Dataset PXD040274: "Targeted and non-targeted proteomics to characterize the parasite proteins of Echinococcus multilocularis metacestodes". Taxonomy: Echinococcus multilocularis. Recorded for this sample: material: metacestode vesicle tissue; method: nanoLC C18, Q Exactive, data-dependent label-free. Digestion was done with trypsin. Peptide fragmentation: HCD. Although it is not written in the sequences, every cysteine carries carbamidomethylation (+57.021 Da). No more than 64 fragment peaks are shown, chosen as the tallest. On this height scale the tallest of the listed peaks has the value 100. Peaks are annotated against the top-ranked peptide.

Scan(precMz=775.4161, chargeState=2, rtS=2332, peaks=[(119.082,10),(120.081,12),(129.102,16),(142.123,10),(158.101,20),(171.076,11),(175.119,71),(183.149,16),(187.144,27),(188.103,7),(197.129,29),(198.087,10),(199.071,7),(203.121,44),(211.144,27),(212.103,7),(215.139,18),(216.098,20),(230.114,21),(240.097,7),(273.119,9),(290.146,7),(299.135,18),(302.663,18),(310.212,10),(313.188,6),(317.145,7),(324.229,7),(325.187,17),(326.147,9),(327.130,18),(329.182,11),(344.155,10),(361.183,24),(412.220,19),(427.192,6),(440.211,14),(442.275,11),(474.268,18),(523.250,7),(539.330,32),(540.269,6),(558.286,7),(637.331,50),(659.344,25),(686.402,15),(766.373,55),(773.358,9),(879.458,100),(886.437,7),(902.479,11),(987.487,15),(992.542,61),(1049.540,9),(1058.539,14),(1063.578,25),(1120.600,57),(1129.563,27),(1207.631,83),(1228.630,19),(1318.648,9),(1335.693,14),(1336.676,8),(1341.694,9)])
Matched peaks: y1 175.119 | y2 290.146 | y3 361.183 | y4 474.268 | y5 637.331 | y6 766.373 | y7 879.458 | y8 992.542 | y9 1063.578 | y10 1120.600 | y11 1207.631 | y12 1335.693 | b2 215.139 | b6 558.286 | y2-NH3 273.119 | y3-NH3 344.155 | y12-H2O^2 659.344 | b2-H2O 197.129 | b3-H2O 325.187 | b4-H2O 412.220 | a2 187.144 | int(QS-CO) 188.103 | int(QS-H2O) 198.087 | int(TQ-H2O) 212.103 | int(QS) 216.098 | int(TQ) 230.114 | int(TQS-H2O) 299.135 | int(TQS) 317.145 | int(SGAI) 329.182
Assignment: LTQSGAILEYIADR
Assignment confidence: very high
Chemical formula: C68H112N18O23
Mass error: +1.9 ppm
Bond coverage: 12 of 13
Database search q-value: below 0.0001
Protein match: glutathione transferase (EMGST1, Q27653)
Protein positions: 70-83
Species: Echinococcus multilocularis
Measured neutral mass: 1548.818 Da
Order not fixed by the main ion series: L1-T2